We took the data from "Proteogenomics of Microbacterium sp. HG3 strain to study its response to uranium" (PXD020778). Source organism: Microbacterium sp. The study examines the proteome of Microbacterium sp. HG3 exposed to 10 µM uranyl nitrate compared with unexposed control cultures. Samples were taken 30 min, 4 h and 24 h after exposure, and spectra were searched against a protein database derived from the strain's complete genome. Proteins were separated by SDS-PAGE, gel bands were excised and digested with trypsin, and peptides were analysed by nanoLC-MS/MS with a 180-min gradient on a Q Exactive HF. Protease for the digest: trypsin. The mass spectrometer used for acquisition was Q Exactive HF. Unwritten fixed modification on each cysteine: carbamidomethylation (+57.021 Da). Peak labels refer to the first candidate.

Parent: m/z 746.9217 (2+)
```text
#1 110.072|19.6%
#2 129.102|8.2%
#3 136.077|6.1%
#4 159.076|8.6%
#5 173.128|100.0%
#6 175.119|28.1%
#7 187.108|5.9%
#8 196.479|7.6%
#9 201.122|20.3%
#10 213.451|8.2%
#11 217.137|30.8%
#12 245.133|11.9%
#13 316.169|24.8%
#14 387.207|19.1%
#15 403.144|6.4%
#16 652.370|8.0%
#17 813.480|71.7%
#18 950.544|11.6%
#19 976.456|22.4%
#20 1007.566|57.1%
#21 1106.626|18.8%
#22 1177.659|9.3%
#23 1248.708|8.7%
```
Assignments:
175.119,y(1)
813.480,y(7)
950.544,y(8)
1007.566,y(9)
1106.626,y(10)
1177.659,y(11)
1248.708,y(12)
245.133,b(2)
316.169,b(3)
387.207,b(4)
217.137,a(2)
173.128,int(VT-CO)
201.122,int(VT)
110.072,imm. H
Top hit: MLAAVGHPVTELVR (99%)
Chemical formula: C66H113N19O18S | Calculated monoisotopic mass: 1491.8232 Da | Precursor error: +3.8 ppm | Share of listed intensity explained: 84% | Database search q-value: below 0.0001 | Residues whose order the peaks leave open: M1-L2, P8-V13